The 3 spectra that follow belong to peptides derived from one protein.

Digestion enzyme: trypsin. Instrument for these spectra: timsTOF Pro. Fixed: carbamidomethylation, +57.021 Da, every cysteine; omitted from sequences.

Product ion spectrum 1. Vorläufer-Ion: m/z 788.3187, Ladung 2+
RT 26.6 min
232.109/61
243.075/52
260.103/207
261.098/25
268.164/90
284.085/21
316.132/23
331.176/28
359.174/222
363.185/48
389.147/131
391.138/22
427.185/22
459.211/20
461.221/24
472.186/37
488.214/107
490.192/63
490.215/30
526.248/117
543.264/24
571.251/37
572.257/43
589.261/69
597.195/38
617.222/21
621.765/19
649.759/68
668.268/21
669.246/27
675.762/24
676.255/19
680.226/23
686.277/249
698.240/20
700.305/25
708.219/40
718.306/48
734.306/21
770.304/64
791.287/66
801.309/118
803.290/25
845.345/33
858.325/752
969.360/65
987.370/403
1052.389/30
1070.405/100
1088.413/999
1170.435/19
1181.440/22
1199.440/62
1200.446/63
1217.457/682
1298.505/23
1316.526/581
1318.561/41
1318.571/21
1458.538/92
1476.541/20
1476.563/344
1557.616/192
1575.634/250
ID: VCVETEGDCYTDK
How sure: 99%
Competing matches: none
Ion assignments: [(363.185, "y3"), (526.248, "y4"), (686.277, "y5"), (801.309, "y6"), (858.325, "y7"), (987.370, "y8"), (1088.413, "y9"), (1217.457, "y10"), (1316.526, "y11"), (1476.563, "y12"), (260.103, "b2"), (359.174, "b3"), (488.214, "b4"), (589.261, "b5"), (718.306, "b6"), (668.268, "y5-18"), (669.246, "y5-17"), (969.360, "y8-18"), (1070.405, "y9-18"), (1199.440, "y10-18"), (1200.446, "y10-17"), (1298.505, "y11-18"), (649.759, "y11-18^2"), (1458.538, "y12-18"), (571.251, "b5-18"), (232.109, "a2"), (331.176, "a3"), (389.147, "int CVE"), (490.192, "int CVET")]

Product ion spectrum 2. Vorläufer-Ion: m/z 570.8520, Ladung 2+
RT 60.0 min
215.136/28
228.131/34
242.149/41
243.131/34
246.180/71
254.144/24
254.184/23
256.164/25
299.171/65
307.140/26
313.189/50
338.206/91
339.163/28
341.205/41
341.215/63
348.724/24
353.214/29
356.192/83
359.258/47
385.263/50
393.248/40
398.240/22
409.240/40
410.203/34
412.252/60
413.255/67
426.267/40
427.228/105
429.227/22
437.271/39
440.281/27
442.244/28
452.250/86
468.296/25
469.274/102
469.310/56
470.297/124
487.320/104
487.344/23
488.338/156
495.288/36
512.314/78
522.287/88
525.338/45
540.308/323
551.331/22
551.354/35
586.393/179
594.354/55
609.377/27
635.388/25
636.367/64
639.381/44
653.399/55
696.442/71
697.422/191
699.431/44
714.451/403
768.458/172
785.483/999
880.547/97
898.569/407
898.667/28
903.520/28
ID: ELLAQVQLVK
How sure: 99%
Competing matches: none
Ion assignments: [(246.180, "y2"), (487.320, "y4"), (586.393, "y5"), (714.451, "y6"), (785.483, "y7"), (393.248, "y7^2"), (898.569, "y8"), (243.131, "b2"), (469.310, "y4-18"), (470.297, "y4-17"), (697.422, "y6-17"), (768.458, "y7-17"), (338.206, "b3-18"), (409.240, "b4-18"), (636.367, "b6-18"), (215.136, "a2"), (242.149, "int QL"), (299.171, "int AQV"), (313.189, "int LAQ"), (341.215, "int VQL"), (356.192, "int QVQ"), (412.252, "int LAQV"), (426.267, "int LLAQ"), (427.228, "int AQVQ"), (469.274, "int QVQL")]

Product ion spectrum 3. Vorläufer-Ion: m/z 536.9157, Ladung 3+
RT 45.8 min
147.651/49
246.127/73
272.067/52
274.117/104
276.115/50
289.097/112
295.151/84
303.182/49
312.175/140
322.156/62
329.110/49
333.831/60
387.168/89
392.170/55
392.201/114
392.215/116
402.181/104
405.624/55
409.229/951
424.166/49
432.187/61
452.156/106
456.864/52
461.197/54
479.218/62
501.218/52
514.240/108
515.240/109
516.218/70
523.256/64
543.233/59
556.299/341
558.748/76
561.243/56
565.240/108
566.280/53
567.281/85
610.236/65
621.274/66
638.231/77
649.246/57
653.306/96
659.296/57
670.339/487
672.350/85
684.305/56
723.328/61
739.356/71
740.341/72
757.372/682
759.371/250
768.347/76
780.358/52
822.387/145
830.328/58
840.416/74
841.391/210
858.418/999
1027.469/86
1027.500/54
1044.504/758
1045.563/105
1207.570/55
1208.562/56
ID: ICQYWTSNFPHR
How sure: 99%
Competing matches: none
Ion assignments: [(312.175, "y2"), (409.229, "y3"), (556.299, "y4"), (670.339, "y5"), (757.372, "y6"), (858.418, "y7"), (1044.504, "y8"), (1207.570, "y9"), (274.117, "b2"), (402.181, "b3"), (565.240, "b4"), (295.151, "y2-17"), (392.201, "y3-17"), (653.306, "y5-17"), (739.356, "y6-18"), (740.341, "y6-17"), (840.416, "y7-18"), (841.391, "y7-17"), (1027.469, "y8-17"), (514.240, "y8-17^2"), (246.127, "a2"), (289.097, "int CQ"), (452.156, "int CQY")]

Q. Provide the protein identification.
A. Prothrombin (LOC113051457, A0A6P6KH95, Carassius auratus).

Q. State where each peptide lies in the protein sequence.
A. VCVETEGDCYTDK (105-117), ICQYWTSNFPHR (133-144), ELLAQVQLVK (251-260).

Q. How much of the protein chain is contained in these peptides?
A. Coverage = 35/622 residues = 6%.